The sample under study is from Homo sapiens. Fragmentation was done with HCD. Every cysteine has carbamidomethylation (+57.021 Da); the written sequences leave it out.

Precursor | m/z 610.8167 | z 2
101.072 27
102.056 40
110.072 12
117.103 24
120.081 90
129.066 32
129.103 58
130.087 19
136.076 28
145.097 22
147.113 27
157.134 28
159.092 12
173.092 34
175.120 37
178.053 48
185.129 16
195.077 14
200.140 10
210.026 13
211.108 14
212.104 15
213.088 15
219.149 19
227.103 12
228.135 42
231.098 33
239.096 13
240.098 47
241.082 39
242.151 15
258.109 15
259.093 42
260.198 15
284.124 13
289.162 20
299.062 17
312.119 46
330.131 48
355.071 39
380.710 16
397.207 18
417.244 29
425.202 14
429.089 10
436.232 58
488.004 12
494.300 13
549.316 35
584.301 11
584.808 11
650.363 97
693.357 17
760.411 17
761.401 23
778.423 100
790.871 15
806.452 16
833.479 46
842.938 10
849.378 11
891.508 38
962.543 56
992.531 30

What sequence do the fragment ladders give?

Taking the precursor at m/z 610.8167 with its charge of 2+, we get a neutral mass of 1219.619 Da.

Reading from the C-terminal end, the y series starts at water plus a proton (19.018):
y1 175.120: +156.102 = R
y2 289.162: +114.042 = N
y3 436.232: +147.070 = F
y4 549.316: +113.084 = L/I
y5 650.363: +101.047 = T
y6 778.423: +128.060 = Q
y7 891.508: +113.085 = L/I
y8 962.543: +71.035 = A
What remains between the final y ion and the whole peptide (MH+)? 258.08 = tentatively E + E

The b ions, taken from the N-terminus, build up from a proton (1.007):
b2 259.093: +258.086 = tentatively E + E
b3 330.131: +71.038 = A

Reading, N- to C-terminus: (258.086 Da)ALQTLFNR (unresolved stretches are given as masses). Read L as L or I.

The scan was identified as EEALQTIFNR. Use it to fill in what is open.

EE weighs 258.085, for the gap of 258.086.
Calculated mass 1219.620 Da; observed 1219.619 Da.

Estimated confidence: 90%
Interpreted peaks: 101.072 (imm. Q) | 102.056 (a1) | 120.081 (imm. F) | 157.134 (internal-AL-CO) | 175.120 (y1) | 185.129 (internal-AL) | 231.098 (a2) | 241.082 (b2-H2O) | 242.151 (internal-LQ) | 259.093 (b2) | 289.162 (y2) | 312.119 (b3-H2O) | 330.131 (b3) | 380.710 (y6-H2O++) | 425.202 (b4-H2O) | 436.232 (y3) | 549.316 (y4) | 650.363 (y5) | 760.411 (y6-H2O) | 761.401 (y6-NH3) | 778.423 (y6) | 891.508 (y7) | 962.543 (y8)